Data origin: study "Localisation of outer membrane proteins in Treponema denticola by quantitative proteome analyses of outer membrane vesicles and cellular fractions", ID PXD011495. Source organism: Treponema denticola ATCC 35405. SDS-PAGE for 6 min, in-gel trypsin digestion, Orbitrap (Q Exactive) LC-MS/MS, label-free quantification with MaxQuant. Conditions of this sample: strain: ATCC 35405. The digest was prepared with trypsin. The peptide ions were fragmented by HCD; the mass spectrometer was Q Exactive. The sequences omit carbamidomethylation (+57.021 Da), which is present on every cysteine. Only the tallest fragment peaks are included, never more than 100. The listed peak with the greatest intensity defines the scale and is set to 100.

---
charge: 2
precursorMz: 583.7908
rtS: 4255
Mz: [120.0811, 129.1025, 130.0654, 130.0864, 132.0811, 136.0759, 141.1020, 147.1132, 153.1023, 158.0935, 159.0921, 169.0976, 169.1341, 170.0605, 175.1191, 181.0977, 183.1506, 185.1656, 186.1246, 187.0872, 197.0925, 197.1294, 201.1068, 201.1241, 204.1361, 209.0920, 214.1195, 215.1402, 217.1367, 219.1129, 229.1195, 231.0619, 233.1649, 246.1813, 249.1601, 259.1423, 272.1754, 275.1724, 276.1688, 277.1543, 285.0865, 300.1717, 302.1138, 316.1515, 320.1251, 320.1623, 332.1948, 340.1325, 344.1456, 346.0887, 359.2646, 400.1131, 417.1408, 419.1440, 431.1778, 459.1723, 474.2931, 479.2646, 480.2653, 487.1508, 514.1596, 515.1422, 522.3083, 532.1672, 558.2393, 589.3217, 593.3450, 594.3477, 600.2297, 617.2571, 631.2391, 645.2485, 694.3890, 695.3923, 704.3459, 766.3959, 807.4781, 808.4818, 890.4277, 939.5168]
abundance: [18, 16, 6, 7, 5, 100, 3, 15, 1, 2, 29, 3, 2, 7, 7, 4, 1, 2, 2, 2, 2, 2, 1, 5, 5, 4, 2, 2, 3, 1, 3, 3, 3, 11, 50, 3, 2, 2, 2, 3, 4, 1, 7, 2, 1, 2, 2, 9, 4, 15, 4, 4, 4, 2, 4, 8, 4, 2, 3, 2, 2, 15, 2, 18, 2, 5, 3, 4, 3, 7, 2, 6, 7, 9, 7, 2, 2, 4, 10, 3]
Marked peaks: y1 147.1132, y2 246.1813, y3 359.2646, y4 474.2931, y5 589.3217, y6 704.3459, y7 890.4277, b2 277.1543, y1-H2O 129.1025, y1-NH3 130.0864, b2-H2O 259.1423, a2 249.1601, int. DI-CO 201.1241, int. DI 229.1195, int. DD 231.0619, int. IW-CO 272.1754, int. IW 300.1717, int. WD 302.1138, int. DDI 344.1456, int. DDD 346.0887, int. WDD 417.1408, int. DDDI 459.1723, int. WDDD 532.1672, immonium Y 136.0759, immonium W 159.0921
Candidates, best first:
* YIWDDDIVK (99%)
PTMs: none
Elemental formula: C55H79N11O17
Intensity explained: 62%
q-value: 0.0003
From protein: Large ribosomal subunit protein bL17 (rplQ, Q73PK7)
Residues: 69-77
Precursor neutral mass: 1165.567 Da
Residues whose order the peaks leave open: Y1-I2